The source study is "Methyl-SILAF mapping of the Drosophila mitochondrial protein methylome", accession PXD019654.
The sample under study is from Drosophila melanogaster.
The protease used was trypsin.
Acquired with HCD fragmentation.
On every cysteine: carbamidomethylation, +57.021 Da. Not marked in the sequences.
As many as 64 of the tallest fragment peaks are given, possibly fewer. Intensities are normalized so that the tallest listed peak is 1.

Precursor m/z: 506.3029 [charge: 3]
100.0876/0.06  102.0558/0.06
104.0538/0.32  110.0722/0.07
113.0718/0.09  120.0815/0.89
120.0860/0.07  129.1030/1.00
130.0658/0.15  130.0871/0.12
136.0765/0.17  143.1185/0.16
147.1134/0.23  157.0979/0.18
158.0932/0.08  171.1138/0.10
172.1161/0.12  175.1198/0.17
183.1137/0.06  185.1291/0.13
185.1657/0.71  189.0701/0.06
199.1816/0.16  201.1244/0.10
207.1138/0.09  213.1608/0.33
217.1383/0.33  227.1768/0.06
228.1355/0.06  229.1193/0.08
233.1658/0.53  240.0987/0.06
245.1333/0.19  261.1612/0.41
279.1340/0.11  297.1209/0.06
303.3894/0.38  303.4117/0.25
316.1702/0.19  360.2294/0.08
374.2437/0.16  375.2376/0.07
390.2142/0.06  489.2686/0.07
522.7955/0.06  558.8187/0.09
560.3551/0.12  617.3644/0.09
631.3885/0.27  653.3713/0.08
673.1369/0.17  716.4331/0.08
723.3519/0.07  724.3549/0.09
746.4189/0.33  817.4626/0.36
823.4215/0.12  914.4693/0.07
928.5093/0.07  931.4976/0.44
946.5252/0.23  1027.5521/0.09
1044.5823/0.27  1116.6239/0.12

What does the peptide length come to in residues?
The peptide is 14 residues long.

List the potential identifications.
VLFLLNADAGKVTR (confidence 0.99)

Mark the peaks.
120.0815  imm. F
158.0932  y1-17
175.1198  y1
185.1657  a2
213.1608  b2
360.2294  b3
375.2376  y3
522.7955  y10^2+
560.3551  y5
631.3885  y6
746.4189  y7
817.4626  y8
914.4693  y9-17
931.4976  y9
1027.5521  y10-17
1044.5823  y10
Looks chimeric with: GVMLAVETVKDNLK, charge 3, m/z 506.29; its peaks: y1 147.1134, b2 157.0979, y3 374.2437, y4 489.2686, y5 617.3644, y6 716.4331, y8 946.5252, y10 1116.6239